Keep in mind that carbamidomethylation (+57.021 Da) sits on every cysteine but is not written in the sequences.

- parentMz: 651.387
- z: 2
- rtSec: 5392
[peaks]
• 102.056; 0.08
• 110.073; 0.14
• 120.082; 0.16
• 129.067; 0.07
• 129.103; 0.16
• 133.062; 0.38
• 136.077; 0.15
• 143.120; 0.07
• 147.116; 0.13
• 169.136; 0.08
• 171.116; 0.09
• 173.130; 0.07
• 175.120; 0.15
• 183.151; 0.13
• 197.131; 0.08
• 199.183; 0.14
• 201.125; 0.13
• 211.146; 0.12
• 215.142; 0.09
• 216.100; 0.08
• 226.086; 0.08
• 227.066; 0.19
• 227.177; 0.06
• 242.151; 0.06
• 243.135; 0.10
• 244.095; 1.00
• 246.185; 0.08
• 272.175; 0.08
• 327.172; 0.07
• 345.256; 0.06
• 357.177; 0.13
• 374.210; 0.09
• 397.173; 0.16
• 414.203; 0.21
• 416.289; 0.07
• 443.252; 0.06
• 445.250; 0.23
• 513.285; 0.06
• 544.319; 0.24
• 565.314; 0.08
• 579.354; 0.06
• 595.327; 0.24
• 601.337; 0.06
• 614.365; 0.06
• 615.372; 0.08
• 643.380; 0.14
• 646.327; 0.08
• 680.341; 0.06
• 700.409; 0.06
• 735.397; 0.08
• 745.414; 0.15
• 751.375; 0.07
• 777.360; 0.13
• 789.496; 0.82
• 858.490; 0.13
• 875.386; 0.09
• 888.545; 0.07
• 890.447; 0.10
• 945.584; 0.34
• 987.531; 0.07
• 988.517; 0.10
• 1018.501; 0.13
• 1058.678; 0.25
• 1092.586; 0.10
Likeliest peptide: DQLGVPLYAVVK
Match probability: 99%
Also possible: none close
Monoisotopic mass: 1300.7391 Da; Share of listed intensity explained: 57%; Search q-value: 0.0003; Protein match: Peroxiredoxin-like 2A (PRXL2A, Q9BRX8); Taxon: Homo sapiens; Peptide ends: one end was not made by the enzyme; Order not fixed by the main ion series: D1-Q2, P6-L7
Peak labels:
m/z 129.103: y1-H2O
m/z 136.077: Imm-Y
m/z 143.120: int(LG-CO)
m/z 147.116: y1
m/z 169.136: int(VP-CO)
m/z 171.116: int(LG)
m/z 183.151: int(PL-CO)
m/z 197.131: int(VP)
m/z 211.146: int(PL)
m/z 216.100: a2
m/z 226.086: b2-H2O
m/z 227.066: b2-NH3
m/z 242.151: int(QL)
m/z 244.095: b2
m/z 246.185: y2
m/z 345.256: y3
m/z 357.177: b3
m/z 374.210: int(PLY)
m/z 397.173: b4-NH3
m/z 414.203: b4
m/z 416.289: y4
m/z 445.250: int(PLYA)
m/z 544.319: int(PLYAV)
m/z 579.354: y5
m/z 789.496: y7
m/z 888.545: y8
m/z 945.584: y9
m/z 1058.678: y10

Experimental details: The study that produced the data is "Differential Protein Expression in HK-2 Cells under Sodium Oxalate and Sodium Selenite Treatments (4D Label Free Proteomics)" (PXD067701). Sample source (organism): Homo sapiens. Human proximal tubular HK-2 cells were exposed to sodium oxalate (with sodium selenite also studied) to investigate oxalate-induced injury and ferroptosis by label-free proteomics. These runs hold untreated HK-2 cells and sodium oxalate-treated cells, three replicates each. Experimental condition: strain: HK-2; material: cells. The enzyme used for digestion was trypsin. Measured on Q Exactive (HCD).